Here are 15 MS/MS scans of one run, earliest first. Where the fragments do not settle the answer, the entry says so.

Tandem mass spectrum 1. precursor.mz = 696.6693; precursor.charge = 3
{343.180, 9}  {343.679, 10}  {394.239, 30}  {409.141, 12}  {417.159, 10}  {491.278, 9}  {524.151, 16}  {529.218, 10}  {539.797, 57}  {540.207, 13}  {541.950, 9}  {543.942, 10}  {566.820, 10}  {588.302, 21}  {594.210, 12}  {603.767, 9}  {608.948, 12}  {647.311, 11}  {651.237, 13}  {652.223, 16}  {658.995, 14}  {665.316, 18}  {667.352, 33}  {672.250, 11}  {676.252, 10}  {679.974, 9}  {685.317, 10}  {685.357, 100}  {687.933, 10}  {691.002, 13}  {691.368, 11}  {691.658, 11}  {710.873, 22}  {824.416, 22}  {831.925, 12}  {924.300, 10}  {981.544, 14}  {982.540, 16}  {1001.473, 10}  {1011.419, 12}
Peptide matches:
1) NT(-18.01)NNNQSPSAPPAKPPSTQR	doubtful
Peak assignments: y6^2 (343.180), internal PPAK (394.239), b4-NH3 (409.141), y9^2 (491.278), y10^2 (539.797), b5 (540.207), y5 (588.302), b6-NH3 (651.237), y13^2 (667.352), y6 (685.357), precursor-NH3^3 (691.002), y14^2 (710.873), y16^2 (831.925), y9 (981.544), y9 iso1 (982.540)

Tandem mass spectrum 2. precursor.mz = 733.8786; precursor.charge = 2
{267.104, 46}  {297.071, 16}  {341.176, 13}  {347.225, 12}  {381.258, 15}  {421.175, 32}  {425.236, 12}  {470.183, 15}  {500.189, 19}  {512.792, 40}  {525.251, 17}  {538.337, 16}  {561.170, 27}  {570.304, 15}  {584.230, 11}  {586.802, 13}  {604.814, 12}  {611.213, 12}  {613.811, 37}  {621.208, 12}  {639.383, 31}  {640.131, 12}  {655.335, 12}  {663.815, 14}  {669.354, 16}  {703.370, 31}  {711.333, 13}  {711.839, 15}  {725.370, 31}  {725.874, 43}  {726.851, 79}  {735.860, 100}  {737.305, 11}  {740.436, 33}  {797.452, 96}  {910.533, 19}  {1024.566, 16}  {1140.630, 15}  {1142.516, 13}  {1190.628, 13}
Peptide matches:
1) PLASQGSLRNHMR	doubtful
2) EHTAYYIKALSK(+43.01)	doubtful
Peak assignments for the leading candidate: precursor-NH3^2 (725.370), precursor-NH3^2 iso1 (725.874), b10 (1024.566)

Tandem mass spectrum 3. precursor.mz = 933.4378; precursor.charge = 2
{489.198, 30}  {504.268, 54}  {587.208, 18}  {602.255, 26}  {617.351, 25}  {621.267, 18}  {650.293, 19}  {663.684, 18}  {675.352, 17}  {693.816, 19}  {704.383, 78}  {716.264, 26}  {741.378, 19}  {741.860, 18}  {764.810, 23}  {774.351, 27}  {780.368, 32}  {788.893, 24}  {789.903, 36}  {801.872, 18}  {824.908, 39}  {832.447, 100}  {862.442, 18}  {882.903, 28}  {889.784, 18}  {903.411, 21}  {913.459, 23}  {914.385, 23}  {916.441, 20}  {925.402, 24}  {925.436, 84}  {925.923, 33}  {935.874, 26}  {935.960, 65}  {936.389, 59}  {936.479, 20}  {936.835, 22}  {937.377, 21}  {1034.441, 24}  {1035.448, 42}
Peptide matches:
1) MSAQTTSNNVQSIIESR	leaning
Peak assignments: y4 (504.268), b6-H2O (602.255), y5 (617.351), y6 (704.383), y14-NH3^2 (780.368), y14^2 (788.893), y7 (832.447), b10 (1034.441)

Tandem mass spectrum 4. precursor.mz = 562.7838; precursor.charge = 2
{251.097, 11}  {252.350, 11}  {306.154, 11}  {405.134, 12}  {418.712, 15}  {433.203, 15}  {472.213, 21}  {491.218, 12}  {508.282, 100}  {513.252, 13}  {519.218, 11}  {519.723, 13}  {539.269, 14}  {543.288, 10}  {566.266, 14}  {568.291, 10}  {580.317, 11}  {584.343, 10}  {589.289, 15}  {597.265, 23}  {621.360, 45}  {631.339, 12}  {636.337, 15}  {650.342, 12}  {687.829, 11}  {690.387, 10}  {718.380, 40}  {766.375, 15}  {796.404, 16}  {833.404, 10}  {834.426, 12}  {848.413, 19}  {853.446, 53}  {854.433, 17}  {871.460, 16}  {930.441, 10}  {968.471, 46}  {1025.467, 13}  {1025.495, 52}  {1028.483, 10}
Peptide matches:
1) VGDYS(-18.01)LYIGR	leaning
2) VGD(-18.01)YSLYIGR	doubtful
Same sequence; the site is what is uncertain.
Peak assignments for the leading candidate: internal GDYS(-18.01) (405.134), y7-NH3^2 (418.712), y4 (508.282), y9^2 (513.252), y5 (621.360), y6 (690.387), y7 (853.446), y8 (968.471), y9 (1025.495)

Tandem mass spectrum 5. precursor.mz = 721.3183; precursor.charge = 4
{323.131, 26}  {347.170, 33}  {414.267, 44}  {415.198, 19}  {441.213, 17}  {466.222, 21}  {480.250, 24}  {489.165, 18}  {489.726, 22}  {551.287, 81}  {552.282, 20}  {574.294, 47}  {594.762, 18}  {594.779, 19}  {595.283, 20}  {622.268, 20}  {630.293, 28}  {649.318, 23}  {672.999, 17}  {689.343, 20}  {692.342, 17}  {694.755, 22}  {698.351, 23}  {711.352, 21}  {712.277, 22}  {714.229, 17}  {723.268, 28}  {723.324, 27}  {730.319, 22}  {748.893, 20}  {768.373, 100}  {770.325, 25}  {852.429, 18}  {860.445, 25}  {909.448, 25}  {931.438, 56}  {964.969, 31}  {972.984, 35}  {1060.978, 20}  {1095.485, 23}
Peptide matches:
1) GPN(-17.03)GASAGVAAQHSQC(+57.02)FAAWYGHC(+57.02)PGLK	doubtful
2) GPNGASAGVAAQ(-17.03)HSQC(+57.02)FAAWYGHC(+57.02)PGLK	doubtful
3) GPNGASAGVAAQHSQ(-17.03)C(+57.02)FAAWYGHC(+57.02)PGLK	doubtful
Same sequence; the site is what is uncertain.
Peak assignments for the leading candidate: internal PN(-17.03)GA (323.131), y4 (414.267), y8^2 (466.222), y5 (574.294), b14^2 (594.762), y10^2 (594.779), y10^2 iso1 (595.283), y11^2 (630.293), y6 (711.352), y19^3 (730.319), y7 (768.373), b23^3 (770.325), y8 (931.438)

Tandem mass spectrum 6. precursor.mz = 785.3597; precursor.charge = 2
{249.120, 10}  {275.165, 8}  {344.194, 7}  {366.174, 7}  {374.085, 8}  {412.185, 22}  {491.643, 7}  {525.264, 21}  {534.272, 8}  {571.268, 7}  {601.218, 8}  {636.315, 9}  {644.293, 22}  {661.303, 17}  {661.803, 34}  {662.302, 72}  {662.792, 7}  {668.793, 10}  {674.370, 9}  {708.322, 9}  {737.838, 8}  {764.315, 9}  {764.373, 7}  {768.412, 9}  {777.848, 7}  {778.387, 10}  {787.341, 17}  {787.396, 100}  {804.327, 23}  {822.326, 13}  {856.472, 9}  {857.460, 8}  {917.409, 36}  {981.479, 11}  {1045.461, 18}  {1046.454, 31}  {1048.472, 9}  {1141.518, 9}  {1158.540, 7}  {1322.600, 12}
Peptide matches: not identified

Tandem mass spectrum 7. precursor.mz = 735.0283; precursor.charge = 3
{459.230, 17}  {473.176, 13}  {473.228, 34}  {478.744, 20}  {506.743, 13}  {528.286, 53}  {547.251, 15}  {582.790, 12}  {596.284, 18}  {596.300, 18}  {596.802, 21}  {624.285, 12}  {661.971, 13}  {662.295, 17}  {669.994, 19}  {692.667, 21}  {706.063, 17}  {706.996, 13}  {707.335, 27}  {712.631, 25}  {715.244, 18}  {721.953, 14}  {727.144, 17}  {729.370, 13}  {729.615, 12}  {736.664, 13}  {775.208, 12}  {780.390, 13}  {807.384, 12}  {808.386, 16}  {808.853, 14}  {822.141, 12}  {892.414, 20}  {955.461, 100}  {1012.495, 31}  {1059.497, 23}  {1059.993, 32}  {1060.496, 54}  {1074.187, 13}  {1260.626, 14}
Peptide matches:
1) IT(-18.01)PPISC(+57.02)GHFVGPGC(+57.02)LPHFK	doubtful
2) ITPPIS(-18.01)C(+57.02)GHFVGPGC(+57.02)LPHFK	doubtful
Same sequence; the site is what is uncertain.
Peak assignments for the leading candidate: b9^2 (473.228), y9^2 (506.743), y4 (528.286), b11^2 (596.300), b11^2 iso1 (596.802), precursor-NH3^3 (729.370), b8 (808.386), b18^2 (955.461), y9 (1012.495)

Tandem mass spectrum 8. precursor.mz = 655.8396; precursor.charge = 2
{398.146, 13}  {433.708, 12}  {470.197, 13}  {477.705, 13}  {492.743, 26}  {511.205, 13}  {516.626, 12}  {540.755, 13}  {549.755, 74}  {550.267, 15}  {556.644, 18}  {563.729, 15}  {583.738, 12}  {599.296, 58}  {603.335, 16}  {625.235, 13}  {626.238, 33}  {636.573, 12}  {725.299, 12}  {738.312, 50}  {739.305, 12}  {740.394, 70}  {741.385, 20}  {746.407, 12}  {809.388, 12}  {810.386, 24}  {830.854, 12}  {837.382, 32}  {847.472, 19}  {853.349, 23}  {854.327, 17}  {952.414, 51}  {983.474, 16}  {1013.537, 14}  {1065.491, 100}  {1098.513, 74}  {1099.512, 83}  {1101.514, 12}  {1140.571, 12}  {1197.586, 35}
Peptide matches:
1) IVDGWHEIDVK	fairly confident
Cleavages seen: 7 of 10; Termini: one end was not made by the enzyme
Peak assignments: y9-H2O^2 (540.755), y9^2 (549.755), y10^2 (599.296), y5 (603.335), y6 (740.394), a7 (809.388), b7 (837.382), y8 (983.474), b9 (1065.491), y9 (1098.513), y9 iso1 (1099.512), y10 (1197.586)

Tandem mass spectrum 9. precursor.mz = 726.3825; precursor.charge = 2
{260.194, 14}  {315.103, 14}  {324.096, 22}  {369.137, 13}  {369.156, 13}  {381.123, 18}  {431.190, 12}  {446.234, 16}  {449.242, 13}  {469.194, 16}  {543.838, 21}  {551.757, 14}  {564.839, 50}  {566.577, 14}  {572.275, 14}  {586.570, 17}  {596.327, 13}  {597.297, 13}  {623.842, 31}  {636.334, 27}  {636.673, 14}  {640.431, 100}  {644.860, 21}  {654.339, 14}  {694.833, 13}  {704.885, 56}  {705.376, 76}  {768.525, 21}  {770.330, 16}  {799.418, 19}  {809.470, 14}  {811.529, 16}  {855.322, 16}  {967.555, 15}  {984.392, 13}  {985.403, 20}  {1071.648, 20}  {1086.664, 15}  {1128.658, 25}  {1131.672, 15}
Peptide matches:
1) YC(+57.02)GPYK(+43.01)PLGILK	leaning
Peak assignments: y2 (260.194), b2 (324.096), b3 (381.123), y10^2 (564.839), y11-NH3^2 (636.334), y6 (640.431), y11^2 (644.860), y7 (811.529), y9 (1071.648), y10 (1128.658)

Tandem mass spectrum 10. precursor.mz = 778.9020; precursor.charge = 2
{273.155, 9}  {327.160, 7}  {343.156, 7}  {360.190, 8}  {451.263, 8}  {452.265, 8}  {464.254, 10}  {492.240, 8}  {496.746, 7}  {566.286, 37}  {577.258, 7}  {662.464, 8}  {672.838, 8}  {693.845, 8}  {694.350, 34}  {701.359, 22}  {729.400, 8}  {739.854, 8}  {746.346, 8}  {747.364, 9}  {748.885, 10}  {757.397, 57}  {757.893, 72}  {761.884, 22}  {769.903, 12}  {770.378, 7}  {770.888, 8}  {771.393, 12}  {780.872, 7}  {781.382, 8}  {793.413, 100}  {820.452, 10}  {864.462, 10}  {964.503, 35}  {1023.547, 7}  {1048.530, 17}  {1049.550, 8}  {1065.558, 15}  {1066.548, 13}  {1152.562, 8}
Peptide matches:
1) LGSSFTK(+43.01)VQDYLR	fairly confident
Cleavages seen: 7 of 12
Peak assignments: internal TK(+43.01) (273.155), b4-H2O (327.160), internal VQD (343.156), y3 (451.263), b5 (492.240), y4 (566.286), y11^2 (693.845), y5 (694.350), b7-NH3 (747.364), precursor-H2O^2 (769.903), precursor-NH3^2 (770.378), y6 (793.413), y7 (964.503), y8-NH3 (1048.530), y8 (1065.558)

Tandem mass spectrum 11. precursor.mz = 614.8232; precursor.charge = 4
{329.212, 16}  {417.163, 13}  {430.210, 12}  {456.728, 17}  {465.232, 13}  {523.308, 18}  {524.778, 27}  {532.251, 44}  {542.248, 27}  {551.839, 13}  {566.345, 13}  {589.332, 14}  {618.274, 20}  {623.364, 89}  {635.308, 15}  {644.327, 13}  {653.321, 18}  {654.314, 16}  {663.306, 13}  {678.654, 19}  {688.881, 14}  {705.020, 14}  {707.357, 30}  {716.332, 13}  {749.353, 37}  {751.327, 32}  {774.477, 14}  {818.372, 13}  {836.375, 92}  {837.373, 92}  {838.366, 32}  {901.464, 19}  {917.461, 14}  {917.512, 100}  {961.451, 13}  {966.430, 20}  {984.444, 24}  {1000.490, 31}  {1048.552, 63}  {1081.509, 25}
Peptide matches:
1) SLKPLARPPGLDMPFSNTT(-18.01)EFR	doubtful
2) SLKPLARPPGLDMPFSNT(-18.01)TEFR	doubtful
3) SLKPLARPPGLDMPFSNTTE(-18.01)FR	doubtful
Same sequence; the site is what is uncertain.
Peak assignments for the leading candidate: b3 (329.212), y9-NH3^2 (532.251), y5-NH3 (618.274), b12^2 (623.364), y5 (635.308), b13^2 (688.881), y6 (749.353), y7-H2O (818.372), y7 (836.375), y15-NH3^2 (837.373), y8-NH3 (966.430)

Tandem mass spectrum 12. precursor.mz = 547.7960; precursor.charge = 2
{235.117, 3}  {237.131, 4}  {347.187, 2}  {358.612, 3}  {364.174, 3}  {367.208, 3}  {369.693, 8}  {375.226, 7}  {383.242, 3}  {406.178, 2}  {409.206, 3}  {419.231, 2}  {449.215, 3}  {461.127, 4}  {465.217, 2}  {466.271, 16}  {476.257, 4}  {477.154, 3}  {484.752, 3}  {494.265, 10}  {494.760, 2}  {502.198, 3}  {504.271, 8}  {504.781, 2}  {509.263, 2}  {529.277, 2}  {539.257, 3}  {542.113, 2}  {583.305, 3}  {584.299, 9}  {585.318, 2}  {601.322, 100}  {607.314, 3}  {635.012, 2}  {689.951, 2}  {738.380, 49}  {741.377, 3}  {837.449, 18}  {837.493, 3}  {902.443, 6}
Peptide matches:
1) SGIVHPELSR	tentative
2) SGLVHPELSR	tentative
I/L variants: identical fragment masses.
Peak assignments for the leading candidate: internal HP (235.117), internal VH (237.131), y6^2 (369.693), y3 (375.226), y7^2 (419.231), a5 (466.271), b5-H2O (476.257), b5 (494.265), y4 (504.271), y5-NH3 (584.299), y5 (601.322), y6 (738.380), y7 (837.449)

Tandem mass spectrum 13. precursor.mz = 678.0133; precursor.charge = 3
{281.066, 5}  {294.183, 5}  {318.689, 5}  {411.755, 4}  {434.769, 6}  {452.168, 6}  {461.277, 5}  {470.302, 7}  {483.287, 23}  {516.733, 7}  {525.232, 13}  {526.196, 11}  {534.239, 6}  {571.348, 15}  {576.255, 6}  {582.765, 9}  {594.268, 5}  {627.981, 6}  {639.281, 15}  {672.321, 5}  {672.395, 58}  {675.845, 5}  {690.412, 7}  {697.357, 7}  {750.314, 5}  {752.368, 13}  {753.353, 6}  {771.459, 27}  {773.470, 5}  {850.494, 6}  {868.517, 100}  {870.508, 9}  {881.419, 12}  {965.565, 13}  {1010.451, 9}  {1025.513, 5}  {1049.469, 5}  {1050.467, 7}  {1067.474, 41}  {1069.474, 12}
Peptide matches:
1) C(+57.02)DLHLLEEGPPVTTVLT(-18.01)R	leaning
2) C(+57.02)DLHLLEEGPPVTT(-18.01)VLTR	doubtful
Same sequence; the site is what is uncertain.
Peak assignments for the leading candidate: y4 (470.302), y9^2 (483.287), b9-H2O^2 (525.232), b4 (526.196), b9^2 (534.239), y5 (571.348), b10^2 (582.765), b5 (639.281), y6 (672.395), b6 (752.368), y7 (771.459), y8-H2O (850.494), y8 (868.517), b7 (881.419), y9 (965.565), b8 (1010.451), b9-H2O (1049.469), b9 (1067.474)

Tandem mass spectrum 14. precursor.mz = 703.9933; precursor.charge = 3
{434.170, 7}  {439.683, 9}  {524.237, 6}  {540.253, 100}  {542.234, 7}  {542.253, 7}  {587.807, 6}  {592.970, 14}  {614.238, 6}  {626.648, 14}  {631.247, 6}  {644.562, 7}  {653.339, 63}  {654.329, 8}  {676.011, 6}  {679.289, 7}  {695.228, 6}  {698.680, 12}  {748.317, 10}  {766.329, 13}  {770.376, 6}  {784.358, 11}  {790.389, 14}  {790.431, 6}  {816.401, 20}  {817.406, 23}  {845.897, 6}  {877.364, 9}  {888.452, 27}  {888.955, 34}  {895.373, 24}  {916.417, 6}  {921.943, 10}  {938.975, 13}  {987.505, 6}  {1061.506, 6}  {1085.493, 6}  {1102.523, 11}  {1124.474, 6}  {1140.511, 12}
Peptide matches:
1) SHPLDESEIDK(+43.01)YLYAMR	tentative
Peak assignments: y4 (540.253), y5 (653.339), b6 (679.289), b7-H2O (748.317), b7 (766.329), y6 (816.401), b8-H2O (877.364), b8 (895.373), y7 (987.505), y8-NH3 (1085.493), y8 (1102.523)

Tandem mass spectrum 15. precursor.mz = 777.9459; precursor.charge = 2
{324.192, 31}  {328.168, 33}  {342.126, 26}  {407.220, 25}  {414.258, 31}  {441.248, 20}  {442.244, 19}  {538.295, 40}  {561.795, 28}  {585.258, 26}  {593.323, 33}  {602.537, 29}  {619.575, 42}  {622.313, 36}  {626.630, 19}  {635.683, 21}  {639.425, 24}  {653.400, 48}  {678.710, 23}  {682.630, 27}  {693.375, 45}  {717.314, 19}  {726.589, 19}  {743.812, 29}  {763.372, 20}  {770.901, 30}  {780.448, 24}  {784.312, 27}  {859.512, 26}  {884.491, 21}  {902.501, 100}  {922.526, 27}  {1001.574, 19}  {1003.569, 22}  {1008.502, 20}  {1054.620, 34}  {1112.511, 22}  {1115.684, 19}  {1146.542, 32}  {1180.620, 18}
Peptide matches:
1) NVNILVPITWKSK(+43.01)	doubtful
2) NVNILVPITWK(+43.01)SK	doubtful
Same sequence; the site is what is uncertain.
Peak assignments for the leading candidate: b3 (328.168), b4 (441.248), b6 (653.400), y7-H2O (884.491), y7 (902.501), y8 (1001.574)

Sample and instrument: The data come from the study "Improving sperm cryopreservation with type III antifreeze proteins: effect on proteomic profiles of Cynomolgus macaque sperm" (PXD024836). Sample conditions: organism: Macaca fascicularis; material: sperm. Proteolysis: trypsin. Analysis was carried out on timsTOF Pro.